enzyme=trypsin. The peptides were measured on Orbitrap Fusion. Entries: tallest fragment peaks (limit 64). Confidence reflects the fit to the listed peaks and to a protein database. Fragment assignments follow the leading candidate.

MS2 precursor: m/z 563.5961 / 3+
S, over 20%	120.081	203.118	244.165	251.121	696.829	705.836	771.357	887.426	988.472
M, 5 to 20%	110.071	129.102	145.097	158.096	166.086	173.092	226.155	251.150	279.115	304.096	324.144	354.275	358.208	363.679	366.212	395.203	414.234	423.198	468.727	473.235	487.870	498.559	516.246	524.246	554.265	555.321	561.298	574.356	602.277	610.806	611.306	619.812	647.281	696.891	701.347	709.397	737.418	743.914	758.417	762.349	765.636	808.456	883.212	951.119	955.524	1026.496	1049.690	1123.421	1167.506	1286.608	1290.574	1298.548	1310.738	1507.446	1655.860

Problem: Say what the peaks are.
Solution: 120.081 is immonium F, 705.836 is y12++, 251.121 is a2, 771.357 is y13++, 244.165 is y2, 988.472 is y8, 696.829 is y12-H2O++, 887.426 is y7, 701.347 is y6, 619.812 is y10++, 279.115 is b2, 602.277 is y5, 110.071 is immonium H, 762.349 is y13-H2O++, 226.155 is y2-H2O, 129.102 is y1-H2O, 251.150 is internal LH, 358.208 is y3, 423.198 is internal GDLH, 611.306 is y10-H2O++ isotope, 610.806 is y10-H2O++, 554.265 is y9-H2O++, 304.096 is internal MGD, 473.235 is y4, 516.246 is internal TWVE

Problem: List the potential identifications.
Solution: FMGDLHTWVEDNPK
Probability correct: 0.99